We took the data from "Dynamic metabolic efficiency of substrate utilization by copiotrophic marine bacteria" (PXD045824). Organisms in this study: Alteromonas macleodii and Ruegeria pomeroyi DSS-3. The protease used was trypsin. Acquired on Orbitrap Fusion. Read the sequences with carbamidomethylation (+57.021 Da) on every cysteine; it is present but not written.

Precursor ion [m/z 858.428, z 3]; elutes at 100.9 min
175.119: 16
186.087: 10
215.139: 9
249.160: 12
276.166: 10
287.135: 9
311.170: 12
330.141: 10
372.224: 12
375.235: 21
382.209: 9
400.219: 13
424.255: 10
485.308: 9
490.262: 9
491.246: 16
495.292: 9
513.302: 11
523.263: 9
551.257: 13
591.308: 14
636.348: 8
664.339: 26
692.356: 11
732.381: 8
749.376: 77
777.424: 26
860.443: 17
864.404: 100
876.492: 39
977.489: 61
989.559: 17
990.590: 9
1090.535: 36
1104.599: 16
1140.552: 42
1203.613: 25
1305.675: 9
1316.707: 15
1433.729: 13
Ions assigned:
175.119 → y1
186.087 → int(GQ)
215.139 → a2
276.166 → y2
330.141 → int(SGGQ)
375.235 → y3
490.262 → y4
495.292 → b9 2+
523.263 → a5
551.257 → b5
591.308 → y5
636.348 → a6
664.339 → b6
692.356 → y6
749.376 → y7
777.424 → b7
864.404 → y8
876.492 → b8
977.489 → y9
1104.599 → b10
1140.552 → y10
1305.675 → b13
1433.729 → b14
Suggested sequence: LENGHLLVLDSGGQYLDGTTDVTR
Match confidence: 90%
Mods: none
Chemical formula: C110H177N31O40
Calculated monoisotopic mass: 2572.2769 Da
Intensity explained: 70%
Bonds covered: 17 of 23
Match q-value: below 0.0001
Protein: Metallopeptidase, family M24 (SPO2857, Q5LPJ1)
Location: 388-411
Taxon: Ruegeria pomeroyi
Observed mass: 2572.262 Da
Residues whose order the peaks leave open: L1-H5, S11-G13
Probable second peptide in the scan: ASAGLLITEGAQISAEGK, charge 2, m/z 858.46; its peaks: b4 287.135, b5 400.219, y5 491.246, b6 513.302, y9 860.443, y11 1090.535, y12 1203.613, y13 1316.707